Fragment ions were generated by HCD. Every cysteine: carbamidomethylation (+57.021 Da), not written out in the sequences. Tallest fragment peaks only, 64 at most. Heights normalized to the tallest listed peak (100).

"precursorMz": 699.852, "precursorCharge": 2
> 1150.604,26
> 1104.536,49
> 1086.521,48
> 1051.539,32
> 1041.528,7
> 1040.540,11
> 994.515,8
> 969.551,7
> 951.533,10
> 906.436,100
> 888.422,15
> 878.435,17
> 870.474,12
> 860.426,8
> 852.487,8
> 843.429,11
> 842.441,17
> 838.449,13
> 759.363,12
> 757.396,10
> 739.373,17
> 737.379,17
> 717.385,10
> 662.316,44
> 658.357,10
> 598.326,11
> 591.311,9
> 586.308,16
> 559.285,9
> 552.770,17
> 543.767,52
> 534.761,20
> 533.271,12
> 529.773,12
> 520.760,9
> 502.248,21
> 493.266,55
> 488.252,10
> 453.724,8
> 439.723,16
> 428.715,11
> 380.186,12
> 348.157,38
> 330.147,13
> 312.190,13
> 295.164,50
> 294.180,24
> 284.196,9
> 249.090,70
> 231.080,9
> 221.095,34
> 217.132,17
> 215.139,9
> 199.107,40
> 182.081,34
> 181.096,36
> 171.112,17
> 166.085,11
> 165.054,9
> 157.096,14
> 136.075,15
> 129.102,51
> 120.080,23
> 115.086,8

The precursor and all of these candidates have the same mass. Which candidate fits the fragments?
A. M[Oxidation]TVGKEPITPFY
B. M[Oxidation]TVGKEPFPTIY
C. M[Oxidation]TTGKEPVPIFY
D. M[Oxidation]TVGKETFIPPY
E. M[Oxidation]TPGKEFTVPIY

It's B: M[Oxidation]TVGKEPFPTIY. The counts of b and y ions that match are 11 for A, 18 for B, 4 for C, 9 for D and 6 for E.

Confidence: 0.99
Assigned peaks:
* 120.080 = imm(F)
* 129.102 = int(VG-CO)
* 136.075 = imm(Y)
* 157.096 = int(VG)
* 171.112 = int(PT-CO)
* 181.096 = int(PT-H2O)
* 182.081 = y1+
* 199.107 = int(PT)
* 215.139 = int(TI)
* 221.095 = a2+
* 231.080 = b2-H2O+
* 249.090 = b2+
* 294.180 = int(PTI-H2O)
* 295.164 = y2+
* 312.190 = int(PTI)
* 330.147 = b3-H2O+
* 348.157 = b3+
* 380.186 = b7++
* 453.724 = b8++
* 493.266 = y4+
* 502.248 = b9++
* 533.271 = b5+
* 543.767 = b10-H2O++
* 552.770 = b10++
* 662.316 = b6+
* 737.379 = y6+
* 759.363 = b7+
* 842.441 = b8-CH4SO+
* 878.435 = a8+
* 888.422 = b8-H2O+
* 906.436 = b8+
* 994.515 = y8+
* 1040.540 = b10-CH4SO+
* 1051.539 = y9+
* 1086.521 = b10-H2O+
* 1104.536 = b10+
* 1150.604 = y10+